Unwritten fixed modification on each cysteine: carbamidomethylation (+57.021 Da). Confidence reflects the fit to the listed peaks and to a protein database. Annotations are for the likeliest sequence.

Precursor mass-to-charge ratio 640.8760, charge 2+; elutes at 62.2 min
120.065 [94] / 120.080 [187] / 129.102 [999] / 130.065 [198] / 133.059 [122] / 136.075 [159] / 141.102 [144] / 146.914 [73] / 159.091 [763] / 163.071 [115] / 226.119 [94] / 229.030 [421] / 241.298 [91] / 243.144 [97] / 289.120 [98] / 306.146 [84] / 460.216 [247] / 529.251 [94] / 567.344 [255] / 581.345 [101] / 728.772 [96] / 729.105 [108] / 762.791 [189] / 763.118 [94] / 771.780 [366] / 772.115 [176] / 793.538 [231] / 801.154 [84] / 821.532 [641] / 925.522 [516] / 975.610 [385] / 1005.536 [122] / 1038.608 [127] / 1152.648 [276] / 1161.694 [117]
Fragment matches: 159.09: Imm-W, 821.53: b7, 925.52: y8, 975.61: b9, 1152.65: y10, 460.22: y4, 793.54: a7, 1038.61: y9, 1161.69: b10, 581.35: b10(2+), 243.14: b2, 120.07: y1, 226.12: b2-17, 306.15: y2
Suggested sequence: KNIPRLVPGWT (0.99)
Elemental formula: C60H97N17O14
Theoretical neutral mass: 1279.7401 Da
Precursor error: -2.1 ppm
Matched intensity: 47%
Bonds covered: 6 of 10
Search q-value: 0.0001
Protein's organism: Homo sapiens
Residues whose order the peaks leave open: P4-V7, P8-G9

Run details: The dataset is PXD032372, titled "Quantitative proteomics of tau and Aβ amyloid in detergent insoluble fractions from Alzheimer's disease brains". Taxon: Homo sapiens. The sample: material: frontal cortex; clinical group: Alzheimer's disease. Enzyme used for proteolysis: Lys-N. Instrument: Orbitrap Eclipse (fragmentation by HCD).